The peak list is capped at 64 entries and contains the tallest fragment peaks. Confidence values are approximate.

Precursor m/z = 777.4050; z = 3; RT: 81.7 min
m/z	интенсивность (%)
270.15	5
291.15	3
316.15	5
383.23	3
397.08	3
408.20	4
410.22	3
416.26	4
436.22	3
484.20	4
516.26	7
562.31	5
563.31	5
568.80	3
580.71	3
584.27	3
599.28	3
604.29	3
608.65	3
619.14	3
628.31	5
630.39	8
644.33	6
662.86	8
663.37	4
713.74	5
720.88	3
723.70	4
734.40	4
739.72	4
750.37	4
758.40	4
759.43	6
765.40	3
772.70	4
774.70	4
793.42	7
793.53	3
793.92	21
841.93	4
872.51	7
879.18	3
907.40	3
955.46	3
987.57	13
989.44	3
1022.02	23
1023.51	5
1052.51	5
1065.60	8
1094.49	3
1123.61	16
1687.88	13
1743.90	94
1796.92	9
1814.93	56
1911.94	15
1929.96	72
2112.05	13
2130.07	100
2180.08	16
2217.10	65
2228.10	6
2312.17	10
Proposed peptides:
* ISSLDAGTFDSLHNLETLQLR | high, 99%
Modified residues: none
Chemical formula: C101H164N28O35
Theoretical neutral mass: 2329.1914 Da
Matched intensity: 68%
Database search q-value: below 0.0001
Protein: Carboxypeptidase N subunit 2 isoform X1 (LOC113039234, A0A6P6IYT9)
Protein positions: 166-186
Measured neutral mass: 2329.193 Da
Order not shown by the fragments: S3-L4, F9-S11, H13-N14, T17-L18, Q19-R21
Labelled peaks:
2130.07: y19
1743.90: y15
1929.96: y17
2217.10: y20
1814.93: y16
1123.61: y9
1911.94: y17-18
2112.05: y19-18
1796.92: y16-18
630.39: y5
872.51: y7
793.42: y13(2+)
516.26: b5
759.43: y6
644.33: b7
562.31: y9(2+)
316.15: int. SLD
270.15: b3-18
416.26: y3
383.23: b4-18
989.44: b10-18
1094.49: b11

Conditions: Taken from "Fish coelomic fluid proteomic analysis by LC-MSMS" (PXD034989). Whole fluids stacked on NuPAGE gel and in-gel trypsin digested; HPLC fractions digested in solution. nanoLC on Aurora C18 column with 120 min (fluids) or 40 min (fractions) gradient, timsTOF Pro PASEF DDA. The peptides come from proteins digested with trypsin. The mass spectrometer was timsTOF Pro.